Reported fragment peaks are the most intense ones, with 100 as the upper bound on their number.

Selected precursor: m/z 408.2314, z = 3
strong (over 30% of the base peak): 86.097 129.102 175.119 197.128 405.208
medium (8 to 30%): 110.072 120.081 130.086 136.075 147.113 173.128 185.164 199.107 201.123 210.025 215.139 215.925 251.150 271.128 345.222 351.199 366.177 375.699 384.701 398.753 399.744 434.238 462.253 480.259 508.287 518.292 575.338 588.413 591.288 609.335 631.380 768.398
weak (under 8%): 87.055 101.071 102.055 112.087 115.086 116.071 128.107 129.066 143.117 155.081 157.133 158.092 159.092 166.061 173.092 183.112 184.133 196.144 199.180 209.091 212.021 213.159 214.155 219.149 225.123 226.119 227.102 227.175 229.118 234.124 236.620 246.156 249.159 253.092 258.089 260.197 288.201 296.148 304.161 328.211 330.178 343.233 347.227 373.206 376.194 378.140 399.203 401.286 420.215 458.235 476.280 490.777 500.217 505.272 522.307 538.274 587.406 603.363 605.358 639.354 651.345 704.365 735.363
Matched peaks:
* 147.113 = y1 +K
* 260.197 = y2 +L
* 639.354 = y5 +NHQ
* 768.398 = y6 +E
* 384.701 = y6^2+
* 434.238 = y7^2+ +V
* 490.777 = y8^2+ +L
* 129.102 = y1-H2O
* 130.086 = y1-NH3
* 508.287 = y4-NH3
* 375.699 = y6-H2O^2+
* 376.194 = y6-NH3^2+
* 225.123 = b2-H2O
* 102.055 = a1
* 215.139 = a2
* 86.097 = immonium L/I
* 87.055 = immonium N
* 101.071 = immonium Q
* 110.072 = immonium H
Possible peptides:
#1 ELLVENHQLK	secure, 99%
Modified residues: none; Precursor mass error: +0.5 ppm; Share of listed intensity explained: 31%; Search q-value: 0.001; Order not fixed by the main ion series: E1-L2, N6-Q8

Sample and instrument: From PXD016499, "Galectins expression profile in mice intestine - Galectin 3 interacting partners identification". Organism: Mus musculus. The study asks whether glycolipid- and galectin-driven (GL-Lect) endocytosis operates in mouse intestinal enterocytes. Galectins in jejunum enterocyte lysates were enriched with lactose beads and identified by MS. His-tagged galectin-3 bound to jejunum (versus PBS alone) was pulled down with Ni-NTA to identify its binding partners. The sample: strain: C57BL/6; material: jejunum enterocytes. Protease for the digest: trypsin. Fragmentation was carried out by HCD.